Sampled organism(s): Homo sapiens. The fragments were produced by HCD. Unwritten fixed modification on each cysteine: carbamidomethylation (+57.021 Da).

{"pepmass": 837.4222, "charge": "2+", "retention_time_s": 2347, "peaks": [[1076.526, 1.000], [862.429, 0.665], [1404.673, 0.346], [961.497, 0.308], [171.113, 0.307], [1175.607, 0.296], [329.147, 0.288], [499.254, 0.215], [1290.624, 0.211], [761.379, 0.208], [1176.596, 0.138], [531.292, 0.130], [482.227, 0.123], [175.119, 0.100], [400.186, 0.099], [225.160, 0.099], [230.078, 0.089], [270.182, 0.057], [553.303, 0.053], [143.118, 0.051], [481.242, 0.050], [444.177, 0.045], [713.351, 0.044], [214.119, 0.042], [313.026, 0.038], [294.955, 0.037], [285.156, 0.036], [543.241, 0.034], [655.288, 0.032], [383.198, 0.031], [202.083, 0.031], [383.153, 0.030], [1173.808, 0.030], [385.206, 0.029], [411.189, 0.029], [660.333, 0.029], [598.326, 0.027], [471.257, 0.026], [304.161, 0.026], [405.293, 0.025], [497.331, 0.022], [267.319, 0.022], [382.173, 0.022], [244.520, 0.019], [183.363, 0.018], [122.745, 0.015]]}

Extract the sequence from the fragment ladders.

A precursor at m/z 837.4222 with charge 2+ means a neutral mass of 1672.830 Da.

The y-ion series, read from the C-terminus, with a start of 19.018 (water plus a proton):
y1 175.119: +156.101 = R
y2 304.161: +129.042 = E
y4 531.292: +227.131 = perhaps A + R, or L/I + N, or Q + V (order unknown)
y5 660.333: +129.041 = E
y6 761.379: +101.046 = T
y7 862.429: +101.050 = T
y8 961.497: +99.068 = V
y9 1076.526: +115.029 = D
y10 1175.607: +99.081 = V
y11 1290.624: +115.017 = D
y12 1404.673: +114.049 = N
Last y ion to whole peptide (MH+): 269.16 = a gap, left open

Reading from the N-terminal end, the b series starts at a proton (1.007):
b2 171.113: +170.106 = perhaps A + V, or G + L/I (order unknown)
b3 270.182: +99.069 = V
b5 499.254: +229.072 = perhaps D + N (order unknown)
b6 598.326: +99.072 = V
b7 713.351: +115.025 = D

Result: <170.106>VNDVDVTTE<227.131>ER, incomplete where a mass is shown.

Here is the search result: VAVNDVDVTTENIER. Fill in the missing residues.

- VA: calculated 170.106, observed 170.106
- NI: calculated 227.127, observed 227.131
The peptide's calculated mass is 1672.827 Da.

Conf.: very high, 99%
Annotation:
ion	m/z
a2	143.118
b2	171.113
y1	175.119
internal-ND-CO	202.083
internal-VN	214.119
internal-ND	230.078
b3	270.182
internal-AVN	285.156
y2	304.161
internal-VND	329.147
internal-AVND	400.186
internal-NDVD	444.177
a5	471.257
b5-NH3	482.227
b5	499.254
y4	531.292
b6	598.326
y5	660.333
b7	713.351
y6	761.379
y7	862.429
y8	961.497
y9	1076.526
y10	1175.607
y11	1290.624
y12	1404.673